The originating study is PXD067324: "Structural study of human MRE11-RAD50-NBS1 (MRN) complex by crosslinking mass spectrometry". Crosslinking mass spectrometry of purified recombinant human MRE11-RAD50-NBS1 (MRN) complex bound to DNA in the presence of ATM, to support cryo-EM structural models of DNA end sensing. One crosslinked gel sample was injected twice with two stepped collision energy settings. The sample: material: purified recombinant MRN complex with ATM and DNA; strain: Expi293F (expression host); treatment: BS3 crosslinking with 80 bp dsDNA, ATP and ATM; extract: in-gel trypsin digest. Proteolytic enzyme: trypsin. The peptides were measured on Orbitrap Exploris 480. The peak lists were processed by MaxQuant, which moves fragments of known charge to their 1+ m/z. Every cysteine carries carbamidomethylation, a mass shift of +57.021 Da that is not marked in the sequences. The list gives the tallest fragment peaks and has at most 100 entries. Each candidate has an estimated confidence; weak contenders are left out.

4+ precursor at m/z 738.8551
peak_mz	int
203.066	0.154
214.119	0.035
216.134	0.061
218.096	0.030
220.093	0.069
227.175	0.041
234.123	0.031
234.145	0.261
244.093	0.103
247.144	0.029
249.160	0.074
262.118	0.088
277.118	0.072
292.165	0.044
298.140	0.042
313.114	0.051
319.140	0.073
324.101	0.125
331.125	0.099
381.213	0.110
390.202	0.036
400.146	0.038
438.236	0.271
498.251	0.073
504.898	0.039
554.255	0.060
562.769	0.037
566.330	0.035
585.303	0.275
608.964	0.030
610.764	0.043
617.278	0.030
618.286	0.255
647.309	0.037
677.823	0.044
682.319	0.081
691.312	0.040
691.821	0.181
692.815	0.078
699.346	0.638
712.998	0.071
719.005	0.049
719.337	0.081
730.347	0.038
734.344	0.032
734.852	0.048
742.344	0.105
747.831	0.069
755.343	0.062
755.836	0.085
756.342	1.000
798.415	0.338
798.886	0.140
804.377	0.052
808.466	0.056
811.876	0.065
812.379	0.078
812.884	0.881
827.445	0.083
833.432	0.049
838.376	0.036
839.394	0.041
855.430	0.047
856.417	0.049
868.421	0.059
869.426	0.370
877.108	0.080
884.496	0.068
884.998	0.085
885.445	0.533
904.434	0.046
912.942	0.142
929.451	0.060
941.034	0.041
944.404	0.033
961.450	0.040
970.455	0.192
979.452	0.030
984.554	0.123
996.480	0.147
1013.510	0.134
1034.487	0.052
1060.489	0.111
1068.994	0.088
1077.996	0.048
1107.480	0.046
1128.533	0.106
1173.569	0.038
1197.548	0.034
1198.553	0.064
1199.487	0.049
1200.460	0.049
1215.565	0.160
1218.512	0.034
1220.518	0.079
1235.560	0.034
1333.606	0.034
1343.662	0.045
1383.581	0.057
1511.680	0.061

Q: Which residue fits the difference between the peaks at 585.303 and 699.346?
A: A gap of 114.043 fits asparagine (N), residue mass 114.043.

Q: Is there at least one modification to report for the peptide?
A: Modifications to report: none.

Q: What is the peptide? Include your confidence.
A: KYCMGDRPVQFEILSDQSVNFGFSK
Confidence: 99%

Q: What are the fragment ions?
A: 234.145 [y2] | 381.213 [y3] | 438.236 [y4] | 585.303 [y5] | 699.346 [y6] | 798.415 [y7] | 885.445 [y8] | 1013.510 [y9] | 1128.533 [y10] | 1215.565 [y11] | 292.165 [b2] | 554.255 [b9++] | 1235.560 [b10] | 618.286 [b10++] | 691.821 [b11++] | 1511.680 [b12] | 756.342 [b12++] | 812.884 [b13++] | 869.426 [b14++] | 912.942 [b15++] | 608.964 [b15+++] | 970.455 [b16++] | 647.309 [b16+++] | 1034.487 [b17++] | 1077.996 [b18++] | 719.005 [b18+++] | 216.134 [y2-H2O] | 682.319 [y6-NH3] | 868.421 [y8-NH3] | 996.480 [y9-NH3] | 498.251 [y9-H2O++] | 1197.548 [y11-H2O] | 747.831 [b12-NH3++] | 804.377 [b13-NH3++] | 904.434 [b15-NH3++] | 961.450 [b16-H2O++] | 1068.994 [b18-H2O++] | 203.066 [int SD] | 214.119 [int VN] | 227.175 [int IL] | 234.123 [int NF-CO] | 244.093 [int DQ] | 262.118 [int NF] | 277.118 [int FE] | 313.114 [int SDQ-H2O] | 319.140 [int NFG] | 324.101 [int YC] | 331.125 [int SDQ] | 390.202 [int FEI] | 719.337 [b18+++ 13C]

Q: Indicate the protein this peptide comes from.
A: Double-strand break repair protein MRE11 (MRE11, P49959), residues 81 to 105.

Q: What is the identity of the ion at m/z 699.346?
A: Assignment for m/z 699.346: y6, i.e. the last 6 residues (NFGFSK), charge 1+.

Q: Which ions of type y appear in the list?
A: y2, y3, y4, y5, y6, y7, y8, y9, y10 and y11.

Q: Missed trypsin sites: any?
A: missed=1; after K1.